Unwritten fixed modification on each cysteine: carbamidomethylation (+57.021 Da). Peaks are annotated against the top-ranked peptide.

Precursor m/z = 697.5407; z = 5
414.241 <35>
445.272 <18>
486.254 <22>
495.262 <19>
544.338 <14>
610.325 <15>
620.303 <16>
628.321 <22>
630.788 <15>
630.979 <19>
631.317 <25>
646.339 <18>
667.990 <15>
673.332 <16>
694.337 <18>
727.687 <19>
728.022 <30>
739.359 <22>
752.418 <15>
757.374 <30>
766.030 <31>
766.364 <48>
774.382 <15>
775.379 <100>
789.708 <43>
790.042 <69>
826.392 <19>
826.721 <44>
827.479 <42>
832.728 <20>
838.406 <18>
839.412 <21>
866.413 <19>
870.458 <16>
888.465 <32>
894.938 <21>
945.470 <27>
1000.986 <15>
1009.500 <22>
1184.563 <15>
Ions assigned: [(414.24, "y7^2+"), (445.27, "y4"), (486.25, "b9-H2O^2+"), (495.26, "b9^2+"), (544.34, "y5"), (628.32, "b6-H2O"), (646.34, "b6"), (673.33, "y17^3+"), (727.69, "y18^3+"), (728.02, "y18^3+ iso1"), (757.37, "b7-H2O"), (766.03, "y19^3+"), (766.36, "y19^3+ iso1"), (775.38, "b7"), (789.71, "y20^3+"), (790.04, "y20^3+ iso1"), (827.48, "y7"), (838.41, "y14^2+"), (839.41, "b15-H2O^2+"), (870.46, "b8-H2O"), (888.47, "b8"), (894.94, "y15^2+"), (945.47, "y16^2+"), (1000.99, "y17-NH3^2+"), (1009.50, "y17^2+")]
Top hit: EKLSSTELTQADYQTIEHQMEGHPWVIANK (prob. 90%)
Modified residues: none; Molecular formula: C152H235N41O51S; Precursor neutral mass: 3482.667 Da

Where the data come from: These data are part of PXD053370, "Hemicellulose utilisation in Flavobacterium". Material from Flavobacterium sp. F52 was analysed. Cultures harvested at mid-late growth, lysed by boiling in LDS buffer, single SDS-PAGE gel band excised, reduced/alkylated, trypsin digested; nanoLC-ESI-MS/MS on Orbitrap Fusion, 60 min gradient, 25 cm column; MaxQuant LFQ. Sample conditions: strain: DSM2064 (UW101); material: whole cells; medium: minimal A medium with xyloglucan. Proteins were cut into peptides with trypsin. Run on Orbitrap Fusion.